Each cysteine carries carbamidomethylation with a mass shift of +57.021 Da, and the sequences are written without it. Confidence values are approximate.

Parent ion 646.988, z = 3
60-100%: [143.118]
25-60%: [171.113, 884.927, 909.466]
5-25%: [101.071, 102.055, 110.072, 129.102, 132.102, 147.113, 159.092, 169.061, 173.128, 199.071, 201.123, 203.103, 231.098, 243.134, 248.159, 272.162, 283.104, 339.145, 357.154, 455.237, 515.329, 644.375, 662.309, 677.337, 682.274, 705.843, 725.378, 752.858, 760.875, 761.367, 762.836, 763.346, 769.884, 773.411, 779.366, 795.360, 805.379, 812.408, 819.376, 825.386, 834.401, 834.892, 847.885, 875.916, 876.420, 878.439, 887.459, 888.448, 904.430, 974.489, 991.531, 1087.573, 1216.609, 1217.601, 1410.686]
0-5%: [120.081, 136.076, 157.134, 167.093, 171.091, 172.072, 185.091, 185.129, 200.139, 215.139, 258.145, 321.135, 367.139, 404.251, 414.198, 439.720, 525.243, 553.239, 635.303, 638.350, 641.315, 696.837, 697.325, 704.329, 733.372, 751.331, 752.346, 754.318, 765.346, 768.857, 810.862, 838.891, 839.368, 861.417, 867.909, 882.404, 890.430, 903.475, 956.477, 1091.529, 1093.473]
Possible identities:
#1 AVTEQGHELSNEERNLL	very high, 99%
Share of listed intensity explained: 55%
Bonds covered: 14 of 16
Taxon: Homo sapiens
Precursor neutral mass: 1937.942 Da
Stretches of unproven order: A1-V2, R14-N15
Explained peaks:
132.10	y1 +L
515.33	y4 +RNL
644.38	y5 +E
773.41	y6 +E
887.46	y7 +N
974.49	y8 +S
1087.57	y9 +L
1216.61	y10 +E
677.34	y11²⁺ +H
1410.69	y12 +G
705.84	y12²⁺
769.88	y13²⁺ +Q
834.40	y14²⁺ +E
884.93	y15²⁺ +T
171.11	b2 +AV
272.16	b3 +T
847.89	b15²⁺
904.43	b16²⁺ +L
956.48	y8-H2O
696.84	y12-H2O²⁺
697.33	y12-NH3²⁺
760.88	y13-H2O²⁺
761.37	y13-NH3²⁺
825.39	y14-H2O²⁺
875.92	y15-H2O²⁺
876.42	y15-NH3²⁺
838.89	b15-H2O²⁺
839.37	b15-NH3²⁺
143.12	a2
641.32	p-NH3³⁺
173.13	internal VT-CO
201.12	internal VT
203.10	internal TE-CO
215.14	internal EL-CO
231.10	internal TE
243.13	internal EL
101.07	imm. Q
102.06	imm. E
110.07	imm. H

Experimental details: Derived from Homo sapiens. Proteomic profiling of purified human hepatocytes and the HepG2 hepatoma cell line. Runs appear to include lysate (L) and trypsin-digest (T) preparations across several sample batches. Sample details: method: Q Exactive, LC-MS/MS. Peptide fragmentation: HCD.